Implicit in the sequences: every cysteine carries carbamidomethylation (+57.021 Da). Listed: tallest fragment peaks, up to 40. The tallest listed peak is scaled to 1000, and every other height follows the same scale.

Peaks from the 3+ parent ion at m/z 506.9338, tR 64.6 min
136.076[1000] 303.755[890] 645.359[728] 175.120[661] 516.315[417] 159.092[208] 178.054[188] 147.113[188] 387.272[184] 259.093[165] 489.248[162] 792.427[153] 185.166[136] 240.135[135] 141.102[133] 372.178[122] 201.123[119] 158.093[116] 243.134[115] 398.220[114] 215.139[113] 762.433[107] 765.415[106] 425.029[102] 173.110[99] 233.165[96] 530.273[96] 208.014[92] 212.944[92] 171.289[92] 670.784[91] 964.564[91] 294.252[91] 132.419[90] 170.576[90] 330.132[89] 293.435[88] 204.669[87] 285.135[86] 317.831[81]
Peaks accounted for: y1 +R (175.120), y3 +LV (387.272), y4 +E (516.315), y5 +E (645.359), y6 +F (792.427), b2 +IE (243.134), b3 +E (372.178), y1-NH3 (158.093), y9-NH3++ (530.273), a2 (215.139), internal-EEA (330.132)
Sequences that fit:
* IEEAVNAFEELVR [99%]
Modifications: none; Calculated mass: 1517.7726 Da; Mass error: +4.6 ppm; From protein: Aspartyl/asparaginyl beta-hydroxylase (ASPH, A0A3Q2LSJ6); Protein's organism: Equus caballus; Precursor neutral mass: 1517.780 Da; Residues whose order the peaks leave open: I1-E2, A4-A7, L11-V12

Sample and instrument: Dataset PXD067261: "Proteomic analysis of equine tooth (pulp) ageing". Taxonomy: Equus caballus. Sample conditions: material: dental pulp of cheek tooth; extract: guanidine hydrochloride extract. Digestion: trypsin. The peptides were measured on Q Exactive HF.